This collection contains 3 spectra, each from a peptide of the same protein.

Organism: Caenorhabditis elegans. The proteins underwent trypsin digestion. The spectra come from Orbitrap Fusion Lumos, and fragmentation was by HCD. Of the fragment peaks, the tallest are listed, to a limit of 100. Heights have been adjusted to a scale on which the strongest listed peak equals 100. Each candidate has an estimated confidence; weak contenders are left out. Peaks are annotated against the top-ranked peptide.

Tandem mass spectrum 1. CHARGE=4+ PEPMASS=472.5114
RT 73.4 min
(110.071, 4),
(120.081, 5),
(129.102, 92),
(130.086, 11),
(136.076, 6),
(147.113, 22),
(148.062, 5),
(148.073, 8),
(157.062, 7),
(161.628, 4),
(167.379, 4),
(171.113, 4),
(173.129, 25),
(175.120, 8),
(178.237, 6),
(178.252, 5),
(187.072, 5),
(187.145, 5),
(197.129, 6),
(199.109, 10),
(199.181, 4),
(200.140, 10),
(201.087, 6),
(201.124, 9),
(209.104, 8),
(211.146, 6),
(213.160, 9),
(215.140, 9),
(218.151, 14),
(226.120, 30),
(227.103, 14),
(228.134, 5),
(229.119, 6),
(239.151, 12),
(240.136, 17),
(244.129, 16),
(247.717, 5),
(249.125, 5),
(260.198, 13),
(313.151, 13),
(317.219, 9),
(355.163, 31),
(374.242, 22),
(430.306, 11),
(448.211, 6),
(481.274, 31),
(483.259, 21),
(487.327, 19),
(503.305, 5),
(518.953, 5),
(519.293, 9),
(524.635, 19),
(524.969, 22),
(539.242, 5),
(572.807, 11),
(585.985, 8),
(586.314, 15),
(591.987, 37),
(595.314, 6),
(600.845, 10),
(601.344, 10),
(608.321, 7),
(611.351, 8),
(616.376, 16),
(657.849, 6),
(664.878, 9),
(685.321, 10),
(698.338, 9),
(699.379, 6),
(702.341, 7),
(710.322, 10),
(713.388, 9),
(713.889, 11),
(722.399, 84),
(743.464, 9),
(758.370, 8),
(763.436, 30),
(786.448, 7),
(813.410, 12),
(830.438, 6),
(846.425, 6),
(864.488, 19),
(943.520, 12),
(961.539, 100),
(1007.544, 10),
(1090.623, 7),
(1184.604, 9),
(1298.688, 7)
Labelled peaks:
| m/z | ion |
|---|---|
| 147.113 | y1 |
| 260.198 | y2 |
| 374.242 | y3 |
| 487.327 | y4 |
| 763.436 | y6 |
| 864.488 | y7 |
| 961.539 | y8 |
| 481.274 | y8++ |
| 722.399 | y12++ |
| 786.448 | y13++ |
| 524.635 | y13+++ |
| 591.987 | y15+++ |
| 201.124 | b2 |
| 129.102 | y1-H2O |
| 130.086 | y1-NH3 |
| 713.388 | y12-H2O++ |
| 713.889 | y12-NH3++ |
| 173.129 | a2 |
| 171.113 | int. PT-CO |
| 199.109 | int. PT |
| 200.140 | int. IN-CO |
| 227.103 | int. PE |
| 228.134 | int. IN |
| 244.129 | int. DK |
| 249.125 | int. TF |
| 355.163 | int. PEQ |
| 483.259 | int. KPEQ |
| 120.081 | immonium F |
| 524.969 | y13+++ iso1 |
Likeliest peptide: ISDKPEQKPTFEINLK
Conf.: confident

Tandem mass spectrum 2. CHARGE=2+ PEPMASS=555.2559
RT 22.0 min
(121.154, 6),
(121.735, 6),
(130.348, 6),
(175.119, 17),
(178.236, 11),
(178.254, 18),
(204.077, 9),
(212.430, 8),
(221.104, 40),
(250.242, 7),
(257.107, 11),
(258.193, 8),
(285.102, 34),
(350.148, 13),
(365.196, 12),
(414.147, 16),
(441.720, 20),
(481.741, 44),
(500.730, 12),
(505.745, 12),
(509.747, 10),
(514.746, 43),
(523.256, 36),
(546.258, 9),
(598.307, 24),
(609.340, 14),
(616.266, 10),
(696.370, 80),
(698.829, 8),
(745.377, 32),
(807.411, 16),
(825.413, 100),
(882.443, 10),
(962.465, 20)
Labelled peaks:
| m/z | ion |
|---|---|
| 175.119 | y1 |
| 609.340 | y5 |
| 696.370 | y6 |
| 825.413 | y7 |
| 962.465 | y8 |
| 481.741 | y8++ |
| 285.102 | b2 |
| 414.147 | b3 |
| 807.411 | y7-H2O |
| 221.104 | b2-CH4SO |
| 350.148 | b3-CH4SO |
| 257.107 | a2 |
| 523.256 | precursor-CH4SO++ |
| 546.258 | precursor-H2O++ |
Likeliest peptide: M[Oxidation]HESGTIYR
Conf.: confident

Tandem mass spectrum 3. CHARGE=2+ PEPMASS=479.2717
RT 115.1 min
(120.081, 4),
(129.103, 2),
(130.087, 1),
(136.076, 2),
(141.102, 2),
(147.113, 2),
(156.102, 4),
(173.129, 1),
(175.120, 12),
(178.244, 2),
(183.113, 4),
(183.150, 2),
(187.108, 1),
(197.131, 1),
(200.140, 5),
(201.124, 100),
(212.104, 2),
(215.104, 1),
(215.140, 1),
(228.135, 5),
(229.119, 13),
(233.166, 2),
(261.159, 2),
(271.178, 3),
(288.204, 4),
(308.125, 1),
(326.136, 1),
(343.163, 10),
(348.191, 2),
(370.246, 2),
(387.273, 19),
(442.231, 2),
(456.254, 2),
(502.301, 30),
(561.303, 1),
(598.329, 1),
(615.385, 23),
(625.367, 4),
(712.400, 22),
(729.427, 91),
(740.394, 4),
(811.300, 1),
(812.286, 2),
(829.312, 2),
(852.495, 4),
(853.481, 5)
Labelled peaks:
| m/z | ion |
|---|---|
| 175.120 | y1 |
| 288.204 | y2 |
| 387.273 | y3 |
| 502.301 | y4 |
| 615.385 | y5 |
| 729.427 | y6 |
| 229.119 | b2 |
| 343.163 | b3 |
| 271.178 | y2-NH3 |
| 370.246 | y3-NH3 |
| 712.400 | y6-NH3 |
| 326.136 | b3-NH3 |
| 201.124 | a2 |
| 187.108 | int. DV-CO |
| 200.140 | int. IN-CO |
| 215.104 | int. DV |
| 228.135 | int. IN |
| 442.231 | int. NLDV |
Likeliest peptide: DINLDVLR
Conf.: confident

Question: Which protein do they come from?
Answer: Valine--tRNA ligase (glp-4, Q9U1Q4).

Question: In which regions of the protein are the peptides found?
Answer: MHESGTIYR (245-253), DINLDVLR (715-722), ISDKPEQKPTFEINLK (744-759).

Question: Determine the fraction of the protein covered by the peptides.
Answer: 33 of 1050 residues, which is 3%.